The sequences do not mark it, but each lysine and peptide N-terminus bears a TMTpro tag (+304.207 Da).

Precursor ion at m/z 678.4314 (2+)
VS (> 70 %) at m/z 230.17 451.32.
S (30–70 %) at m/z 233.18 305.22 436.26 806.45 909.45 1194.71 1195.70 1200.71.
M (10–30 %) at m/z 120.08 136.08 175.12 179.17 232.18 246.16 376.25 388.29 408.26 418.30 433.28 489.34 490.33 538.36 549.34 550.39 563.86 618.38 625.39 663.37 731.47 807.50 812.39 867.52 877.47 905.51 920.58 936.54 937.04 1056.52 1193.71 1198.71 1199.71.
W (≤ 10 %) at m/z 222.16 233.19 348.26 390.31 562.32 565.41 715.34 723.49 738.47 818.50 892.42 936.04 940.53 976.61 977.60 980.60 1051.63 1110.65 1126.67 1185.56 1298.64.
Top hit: AIELSSK
Estimated confidence: 80%
Lower-ranked matches: ALELSSK (prob. 20%)
These differ only by I and L, which have the same mass.
Measured neutral mass: 1354.848 Da
Identified fragments, assuming the first:
mz,ion
451.32,y1
538.36,y2
625.39,y3
738.47,y4
867.52,y5
980.60,y6
376.25,b1
489.34,b2
618.38,b3
731.47,b4
818.50,b5
348.26,a1
305.22,whole tag
Probably mixed in: KIEFPPPNEEAR/3 at m/z 679.06, with y1 175.12, y2 246.16, y6 715.34, y7 812.39, y8 909.45, y9 1056.52, y10 1185.56, y11 1298.64

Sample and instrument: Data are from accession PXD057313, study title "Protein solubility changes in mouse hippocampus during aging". Sampled organism(s): Mus musculus. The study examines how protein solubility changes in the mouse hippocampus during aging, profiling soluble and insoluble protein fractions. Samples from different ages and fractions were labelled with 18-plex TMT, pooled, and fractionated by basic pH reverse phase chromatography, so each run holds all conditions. The sample: run type: fraction series; material: hippocampus; fraction: 1. Proteins were digested with trypsin. For these measurements the instrument was Orbitrap Exploris 480 and fragmentation was done by HCD.